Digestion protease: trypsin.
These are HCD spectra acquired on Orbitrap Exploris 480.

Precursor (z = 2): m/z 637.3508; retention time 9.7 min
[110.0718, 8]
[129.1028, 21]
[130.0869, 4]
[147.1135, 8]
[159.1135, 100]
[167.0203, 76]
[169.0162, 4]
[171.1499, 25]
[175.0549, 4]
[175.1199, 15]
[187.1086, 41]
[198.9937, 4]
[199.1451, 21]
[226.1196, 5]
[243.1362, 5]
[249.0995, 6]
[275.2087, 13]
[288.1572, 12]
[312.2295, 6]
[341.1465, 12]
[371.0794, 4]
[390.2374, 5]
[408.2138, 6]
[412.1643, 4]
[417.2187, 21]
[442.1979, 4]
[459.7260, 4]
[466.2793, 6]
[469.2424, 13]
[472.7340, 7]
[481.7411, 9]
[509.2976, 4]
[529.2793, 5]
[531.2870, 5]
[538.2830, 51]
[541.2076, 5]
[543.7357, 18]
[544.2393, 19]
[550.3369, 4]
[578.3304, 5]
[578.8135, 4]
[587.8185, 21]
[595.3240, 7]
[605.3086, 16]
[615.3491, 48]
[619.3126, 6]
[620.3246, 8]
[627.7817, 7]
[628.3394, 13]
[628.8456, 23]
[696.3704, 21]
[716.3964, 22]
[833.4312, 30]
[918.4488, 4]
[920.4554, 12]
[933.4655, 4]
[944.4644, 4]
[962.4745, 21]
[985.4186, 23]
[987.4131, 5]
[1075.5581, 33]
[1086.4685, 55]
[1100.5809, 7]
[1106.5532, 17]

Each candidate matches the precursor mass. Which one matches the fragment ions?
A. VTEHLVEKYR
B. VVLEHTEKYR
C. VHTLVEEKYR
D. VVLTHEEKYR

Option B. The counts of b and y ions that match are 4 for A, 14 for B, 5 for C and 11 for D.

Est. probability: 99%
Peak labels:
110.0718,imm(H)
171.1499,a2+
175.1199,y1+
199.1451,b2+
312.2295,b3+
408.2138,y6-H2O++
417.2187,y6++
466.2793,y3+
472.7340,y7-H2O++
481.7411,y7++
529.2793,y8-H2O++
538.2830,y8++
550.3369,a5+
578.3304,b5+
578.8135,y9-H2O++
587.8185,y9++
595.3240,y4+
696.3704,y5+
833.4312,y6+
944.4644,y7-H2O+
962.4745,y7+
1075.5581,y8+